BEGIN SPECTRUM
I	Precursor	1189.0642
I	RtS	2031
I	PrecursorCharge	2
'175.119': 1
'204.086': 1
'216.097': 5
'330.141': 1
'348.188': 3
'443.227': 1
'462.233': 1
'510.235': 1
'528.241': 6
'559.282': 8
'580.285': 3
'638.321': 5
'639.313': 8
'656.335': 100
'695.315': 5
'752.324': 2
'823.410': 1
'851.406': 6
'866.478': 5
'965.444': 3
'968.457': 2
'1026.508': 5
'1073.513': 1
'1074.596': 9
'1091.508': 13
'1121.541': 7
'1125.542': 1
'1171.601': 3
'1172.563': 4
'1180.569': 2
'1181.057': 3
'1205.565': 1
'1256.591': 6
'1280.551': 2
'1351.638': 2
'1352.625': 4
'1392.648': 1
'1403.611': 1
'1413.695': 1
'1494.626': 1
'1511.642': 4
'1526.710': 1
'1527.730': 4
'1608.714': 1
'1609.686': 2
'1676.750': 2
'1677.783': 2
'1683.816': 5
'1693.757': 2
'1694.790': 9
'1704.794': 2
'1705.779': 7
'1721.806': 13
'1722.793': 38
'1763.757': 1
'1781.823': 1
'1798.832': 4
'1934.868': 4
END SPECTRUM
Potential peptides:
  NTNIHDGVNGVTEC[Carbamidomethyl]PIPPNGGSK (prob. 0.99)
Elemental formula: C98H157N31O36S; Calculated monoisotopic mass: 2376.1128 Da; Precursor error: +0.4 ppm; Matched intensity: 62%; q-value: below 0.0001; Protein: laccase (SMACR_06098, A0A8S8ZT16); Observed mass: 2376.114 Da
Peaks accounted for: y4 (348.188), y5 (462.233), y6 (559.282), y7 (656.335), y9 (866.478), y10 (1026.508), y12 (1256.591), y15 (1526.710), y19 (1934.868), b2 (216.097), b3 (330.141), b4 (443.227), b5 (580.285), b6 (695.315), b7 (752.324), b8 (851.406), b9 (965.444), b11 (1121.541), b13 (1351.638), b14 (1511.642), b15 (1608.714), b16 (1721.806), y7-H2O (638.321), y7-NH3 (639.313), b12-NH3 (1205.565), b14-NH3 (1494.626), b16-NH3 (1704.794), a8 (823.410), p-NH3²⁺ (1180.569), internal-PPNGGS (510.235)

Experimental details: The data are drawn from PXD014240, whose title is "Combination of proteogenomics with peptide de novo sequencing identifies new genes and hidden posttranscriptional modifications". Sample organism: Sordaria macrospora. Proteins were digested with trypsin.